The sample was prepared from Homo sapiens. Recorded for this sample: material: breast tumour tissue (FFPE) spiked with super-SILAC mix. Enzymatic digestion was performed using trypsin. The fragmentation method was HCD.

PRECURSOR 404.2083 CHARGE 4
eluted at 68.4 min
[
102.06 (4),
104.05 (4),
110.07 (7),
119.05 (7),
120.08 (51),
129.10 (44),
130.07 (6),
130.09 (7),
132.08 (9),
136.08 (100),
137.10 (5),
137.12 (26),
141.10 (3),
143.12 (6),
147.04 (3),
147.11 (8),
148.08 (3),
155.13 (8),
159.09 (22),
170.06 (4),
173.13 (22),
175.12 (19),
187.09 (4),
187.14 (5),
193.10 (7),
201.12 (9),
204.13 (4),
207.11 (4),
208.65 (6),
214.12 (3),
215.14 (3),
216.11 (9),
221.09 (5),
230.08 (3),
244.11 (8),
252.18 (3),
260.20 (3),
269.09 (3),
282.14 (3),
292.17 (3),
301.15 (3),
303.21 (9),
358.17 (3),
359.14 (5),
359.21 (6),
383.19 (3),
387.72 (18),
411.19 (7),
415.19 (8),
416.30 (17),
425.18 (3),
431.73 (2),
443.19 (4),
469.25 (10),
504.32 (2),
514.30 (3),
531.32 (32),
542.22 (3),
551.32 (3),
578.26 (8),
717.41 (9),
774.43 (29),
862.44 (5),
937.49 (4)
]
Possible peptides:
* YKGN[+0.9840]GGVYGWDLKR (confidence 0.99)
Modified residues: deamidation on N4
Elemental formula: C74H108N20O21
Calculated monoisotopic mass: 1612.7998 Da
Share of listed intensity explained: 52%
Bonds covered: 9 of 13
Species: Homo sapiens
Measured neutral mass: 1612.804 Da
Order not shown by the fragments: Y1-K2, G3-G6
Labelled peaks:
Y immonium	136.08
W immonium	159.09
y1	175.12
int. YG-CO	193.10
y3++	208.65
int. GGV	214.12
int. GW-CO	216.11
int. YG	221.09
int. GN[+0.9840]G	230.08
int. GW	244.11
b2	292.17
y2	303.21
int. KGN[+0.9840]G	358.17
int. GWD	359.14
y5++	359.21
y6++	387.72
y3	416.30
y7++	469.25
y4-NH3	514.30
y4	531.32
b6	578.26
y5	717.41
y6	774.43
y7	937.49